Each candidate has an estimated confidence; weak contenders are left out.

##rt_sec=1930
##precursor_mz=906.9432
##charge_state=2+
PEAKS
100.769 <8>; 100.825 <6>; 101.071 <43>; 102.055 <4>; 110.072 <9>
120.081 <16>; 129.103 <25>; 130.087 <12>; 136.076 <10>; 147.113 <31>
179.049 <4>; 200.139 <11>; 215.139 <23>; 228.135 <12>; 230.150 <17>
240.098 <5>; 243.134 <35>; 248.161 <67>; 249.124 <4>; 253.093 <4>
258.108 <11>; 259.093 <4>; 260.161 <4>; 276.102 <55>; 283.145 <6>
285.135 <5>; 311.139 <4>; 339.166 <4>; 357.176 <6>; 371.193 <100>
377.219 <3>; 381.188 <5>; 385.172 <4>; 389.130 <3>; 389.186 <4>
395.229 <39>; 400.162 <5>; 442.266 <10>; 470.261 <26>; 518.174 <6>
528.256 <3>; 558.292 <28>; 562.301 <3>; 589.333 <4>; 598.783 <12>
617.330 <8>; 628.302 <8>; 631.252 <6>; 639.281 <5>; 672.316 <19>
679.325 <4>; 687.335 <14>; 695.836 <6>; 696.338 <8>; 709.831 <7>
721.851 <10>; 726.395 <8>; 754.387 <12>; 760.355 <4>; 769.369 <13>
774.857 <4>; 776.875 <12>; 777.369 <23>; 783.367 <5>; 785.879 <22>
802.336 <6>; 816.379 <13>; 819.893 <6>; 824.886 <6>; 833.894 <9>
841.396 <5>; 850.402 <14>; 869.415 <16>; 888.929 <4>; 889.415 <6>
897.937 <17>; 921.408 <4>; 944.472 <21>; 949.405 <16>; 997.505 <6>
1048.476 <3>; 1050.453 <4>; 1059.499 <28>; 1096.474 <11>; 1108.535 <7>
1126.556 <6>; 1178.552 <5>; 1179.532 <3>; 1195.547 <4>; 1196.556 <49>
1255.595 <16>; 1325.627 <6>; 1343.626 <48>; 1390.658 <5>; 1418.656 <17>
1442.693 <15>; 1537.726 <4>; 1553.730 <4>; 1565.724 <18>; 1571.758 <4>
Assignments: 147.113 is y1 +K, 248.161 is y2 +T, 395.229 is y3 +F, 558.292 is y4 +Y, 687.335 is y5 +E, 816.379 is y6 +E, 944.472 is y7 +K, 1059.499 is y8 +D, 1196.556 is y9 +H, 598.783 is y9²⁺, 1343.626 is y10 +F, 672.316 is y10²⁺, 1442.693 is y11 +V, 721.851 is y11²⁺, 785.879 is y12²⁺ +Q, 850.402 is y13²⁺ +E, 243.134 is b2 +LE, 371.193 is b3 +Q, 470.261 is b4 +V, 617.330 is b5 +F, 754.387 is b6 +H, 869.415 is b7 +D, 997.505 is b8 +K, 1126.556 is b9 +E, 1255.595 is b10 +E, 628.302 is b10²⁺, 1418.656 is b11 +Y, 709.831 is b11²⁺, 1565.724 is b12 +F, 783.367 is b12²⁺, 833.894 is b13²⁺ +T, 129.103 is y1-H2O, 130.087 is y1-NH3, 230.150 is y2-H2O, 377.219 is y3-H2O, 1178.552 is y9-H2O, 1179.532 is y9-NH3, 1325.627 is y10-H2O, 1553.730 is y12-NH3, 776.875 is y12-H2O²⁺, 777.369 is y12-NH3²⁺, 841.396 is y13-H2O²⁺, 1108.535 is b9-H2O, 774.857 is b12-NH3²⁺, 824.886 is b13-H2O²⁺, 215.139 is a2, 442.266 is a4, 589.333 is a5, 726.395 is a6, 1390.658 is a11, 1537.726 is a12, 897.937 is precursor-H2O²⁺, 200.139 is int QV-CO, 228.135 is int QV, 240.098 is int EQ-H2O, 249.124 is int FT, 253.093 is int HD, 258.108 is int EQ, 259.093 is int EE, 283.145 is int YF-CO, 285.135 is int FH, 311.139 is int YF, 339.166 is int EQV-H2O, 357.176 is int EQV, 381.188 is int HDK, 400.162 is int FHD, 528.256 is int FHDK, 101.071 is imm. Q, 102.055 is imm. E, 110.072 is imm. H, 120.081 is imm. F, 136.076 is imm. Y
Hits: {"LEQVFHDKEEYFTK": "99%"}
Formula: C84H121N19O26
Calculated mass: 1811.8730 Da
Precursor mass error: -0.6 ppm
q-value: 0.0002
Observed mass: 1811.872 Da

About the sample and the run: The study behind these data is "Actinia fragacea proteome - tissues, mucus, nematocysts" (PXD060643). Sample species: Actinia fragacea. Conditions of this sample: extract: SDT buffer protein extract, trypsin digest. Enzyme: trypsin. Instrument = Q Exactive HF; fragmentation = HCD.